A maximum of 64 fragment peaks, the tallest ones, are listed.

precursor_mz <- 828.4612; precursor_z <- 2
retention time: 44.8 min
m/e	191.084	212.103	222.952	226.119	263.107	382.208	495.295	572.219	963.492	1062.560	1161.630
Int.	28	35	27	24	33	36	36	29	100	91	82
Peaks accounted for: 963.492 -> y8, 1062.560 -> y9 +V, 1161.630 -> y10 +V, 382.208 -> b4, 495.295 -> b5 +L, 212.103 -> int. PN
Ranked matches: {"VPNALVVPIQSVTM[Dioxidation]R": "outside chance, 35%"}
Neutral mass: 1654.908 Da

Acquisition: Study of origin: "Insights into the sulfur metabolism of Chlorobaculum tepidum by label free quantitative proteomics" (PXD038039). The sample was prepared from Chlorobaculum tepidum TLS. Protein cleavage by trypsin. Fragmentation type: HCD.